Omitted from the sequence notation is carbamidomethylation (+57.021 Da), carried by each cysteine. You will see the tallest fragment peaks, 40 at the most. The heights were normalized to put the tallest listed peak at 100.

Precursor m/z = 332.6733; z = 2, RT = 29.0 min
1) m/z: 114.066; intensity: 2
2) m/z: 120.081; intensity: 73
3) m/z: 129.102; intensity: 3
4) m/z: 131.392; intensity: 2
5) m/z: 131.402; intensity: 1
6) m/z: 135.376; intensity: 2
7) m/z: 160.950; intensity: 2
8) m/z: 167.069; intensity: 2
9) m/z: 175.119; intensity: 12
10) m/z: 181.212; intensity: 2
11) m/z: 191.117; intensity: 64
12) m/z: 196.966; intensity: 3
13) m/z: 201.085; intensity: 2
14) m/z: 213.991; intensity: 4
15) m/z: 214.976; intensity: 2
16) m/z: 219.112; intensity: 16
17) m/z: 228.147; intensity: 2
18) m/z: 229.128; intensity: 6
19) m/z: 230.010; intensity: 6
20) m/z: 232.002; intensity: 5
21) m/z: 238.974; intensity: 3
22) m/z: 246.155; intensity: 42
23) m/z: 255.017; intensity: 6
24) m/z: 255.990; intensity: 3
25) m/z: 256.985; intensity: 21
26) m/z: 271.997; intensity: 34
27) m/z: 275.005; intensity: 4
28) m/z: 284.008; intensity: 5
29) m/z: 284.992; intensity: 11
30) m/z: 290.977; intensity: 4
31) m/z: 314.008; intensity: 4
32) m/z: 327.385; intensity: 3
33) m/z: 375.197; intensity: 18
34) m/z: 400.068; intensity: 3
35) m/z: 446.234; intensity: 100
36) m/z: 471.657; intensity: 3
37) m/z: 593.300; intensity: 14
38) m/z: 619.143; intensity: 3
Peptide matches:
1) AFAEAR (99%)
PTMs: none | Elemental formula: C29H45N9O9 | Calculated monoisotopic mass: 663.3340 Da | Error: -3.0 ppm | Bonds covered: 5 of 5 | Measured neutral mass: 663.332 Da
Fragment matches: 446.23 y4, 120.08 F immonium, 191.12 a2, 246.16 y2, 375.20 y3, 219.11 b2, 593.30 y5, 175.12 y1, 229.13 y2-NH3, 201.09 internal AE

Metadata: Sample from Homo sapiens. Fragmentation: HCD.